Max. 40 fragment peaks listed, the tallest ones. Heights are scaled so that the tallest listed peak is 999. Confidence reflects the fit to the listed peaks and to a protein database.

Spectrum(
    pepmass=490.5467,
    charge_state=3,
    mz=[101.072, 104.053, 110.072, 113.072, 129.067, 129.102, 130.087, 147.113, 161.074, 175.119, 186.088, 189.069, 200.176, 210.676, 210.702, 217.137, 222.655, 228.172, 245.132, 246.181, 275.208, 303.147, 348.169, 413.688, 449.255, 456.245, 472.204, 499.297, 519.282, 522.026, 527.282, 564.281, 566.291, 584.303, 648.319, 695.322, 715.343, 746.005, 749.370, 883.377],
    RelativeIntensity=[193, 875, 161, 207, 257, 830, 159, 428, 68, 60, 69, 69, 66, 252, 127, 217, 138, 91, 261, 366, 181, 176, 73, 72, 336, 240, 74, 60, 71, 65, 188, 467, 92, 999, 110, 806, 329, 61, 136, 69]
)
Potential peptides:
1. AGQGMEM(+15.99)TEDEKK - toss-up
2. AGQGM(+15.99)EMTEDEKK - toss-up
The site of the modification is ambiguous.
Observed mass: 1468.618 Da
Assignments (best match):
y1	147.113
y2	275.208
y4	519.282
y5	648.319
y6	749.370
b2	129.067
y1-H2O	129.102
y1-NH3	130.087
a2	101.072
M immonium	104.053

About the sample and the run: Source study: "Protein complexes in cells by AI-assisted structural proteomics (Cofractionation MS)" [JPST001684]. The sample was taken from Bacillus subtilis subsp. subtilis str. 168. Conditions of this sample: strain: 168. Digested with trypsin. The mass spectrometer was Q Exactive.